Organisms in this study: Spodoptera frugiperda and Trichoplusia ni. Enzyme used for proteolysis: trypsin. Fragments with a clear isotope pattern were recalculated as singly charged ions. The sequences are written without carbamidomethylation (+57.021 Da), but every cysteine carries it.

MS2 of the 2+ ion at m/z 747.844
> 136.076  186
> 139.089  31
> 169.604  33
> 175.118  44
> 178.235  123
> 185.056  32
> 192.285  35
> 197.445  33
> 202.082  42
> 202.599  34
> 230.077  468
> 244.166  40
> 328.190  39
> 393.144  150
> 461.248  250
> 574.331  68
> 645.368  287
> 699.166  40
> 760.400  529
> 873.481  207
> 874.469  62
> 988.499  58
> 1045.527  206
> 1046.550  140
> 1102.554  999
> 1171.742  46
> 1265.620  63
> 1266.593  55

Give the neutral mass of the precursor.
(m/z − 1.00728) × 2 = 1493.673 Da.

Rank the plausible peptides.
DNYGGDIDAIANTR
Certainty: very high

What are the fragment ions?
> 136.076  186 [imm Y]
> 139.089  31 [n/a]
> 169.604  33 [n/a]
> 175.118  44 [y1]
> 178.235  123 [n/a]
> 185.056  32 [n/a]
> 192.285  35 [n/a]
> 197.445  33 [n/a]
> 202.082  42 [a2]
> 202.599  34 [n/a]
> 230.077  468 [b2]
> 244.166  40 [n/a]
> 328.190  39 [n/a]
> 393.144  150 [b3]
> 461.248  250 [y4]
> 574.331  68 [y5]
> 645.368  287 [y6]
> 699.166  40 [n/a]
> 760.400  529 [y7]
> 873.481  207 [y8]
> 874.469  62 [n/a]
> 988.499  58 [y9]
> 1045.527  206 [y10]
> 1046.550  140 [n/a]
> 1102.554  999 [y11]
> 1171.742  46 [n/a]
> 1265.620  63 [y12]
> 1266.593  55 [n/a]

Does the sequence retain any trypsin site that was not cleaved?
None present.

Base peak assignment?
That peak, m/z 1102.554, is y11: the last 11 residues (GGDIDAIANTR), charge 1+.